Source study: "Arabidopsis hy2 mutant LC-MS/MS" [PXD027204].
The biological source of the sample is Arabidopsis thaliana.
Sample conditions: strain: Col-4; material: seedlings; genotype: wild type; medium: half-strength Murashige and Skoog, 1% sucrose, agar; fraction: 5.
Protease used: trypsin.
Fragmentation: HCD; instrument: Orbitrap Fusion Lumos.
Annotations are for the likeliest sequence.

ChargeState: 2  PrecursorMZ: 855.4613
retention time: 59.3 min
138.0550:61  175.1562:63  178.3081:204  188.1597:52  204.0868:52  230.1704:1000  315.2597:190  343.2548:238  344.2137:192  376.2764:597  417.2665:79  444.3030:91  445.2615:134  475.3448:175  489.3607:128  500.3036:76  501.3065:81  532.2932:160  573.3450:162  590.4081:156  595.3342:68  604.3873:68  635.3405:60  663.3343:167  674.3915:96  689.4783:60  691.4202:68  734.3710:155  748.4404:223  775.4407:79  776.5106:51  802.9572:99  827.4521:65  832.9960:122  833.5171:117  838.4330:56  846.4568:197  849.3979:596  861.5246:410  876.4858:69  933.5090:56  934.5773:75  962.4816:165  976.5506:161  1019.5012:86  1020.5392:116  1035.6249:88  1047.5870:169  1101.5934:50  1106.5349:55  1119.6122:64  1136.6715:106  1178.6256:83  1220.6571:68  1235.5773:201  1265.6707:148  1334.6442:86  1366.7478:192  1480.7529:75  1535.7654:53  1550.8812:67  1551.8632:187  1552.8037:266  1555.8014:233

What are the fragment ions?
376.2764 = y1 +K(tmt) | 475.3448 = y2 +V | 604.3873 = y3 +E | 691.4202 = y4 +S | 748.4404 = y5 +G | 861.5246 = y6 +L | 976.5506 = y7 +D | 1047.5870 = y8 +A | 1178.6256 = y9 +M | 1265.6707 = y10 +S | 344.2137 = b1 +(tmt)-N | 445.2615 = b2 +T | 532.2932 = b3 +S | 663.3343 = b4 +M | 734.3710 = b5 +A | 849.3979 = b6 +D | 962.4816 = b7 +L | 1019.5012 = b8 +G | 1106.5349 = b9 +S | 1235.5773 = b10 +E | 1334.6442 = b11 +V | 674.3915 = y4-NH3 | 417.2665 = a2 | 635.3405 = a4 | 846.4568 = p-H2O²⁺ | 230.1704 = whole tag

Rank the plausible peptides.
1. (tmt)-NTSMADLGSEVK(tmt) | 99%
Looks chimeric with: (tmt)-ITETTTGSVTLK(tmt)/2 at m/z 855.01, with 444.3030 = b2 | 489.3607 = y2 | 573.3450 = b3 | 590.4081 = y3 | 689.4783 = y4 | 775.4407 = b5 | 776.5106 = y5 | 876.4858 = b6 | 933.5090 = b7 | 934.5773 = y7 | 1020.5392 = b8 | 1035.6249 = y8 | 1119.6122 = b9 | 1136.6715 = y9 | 1220.6571 = b10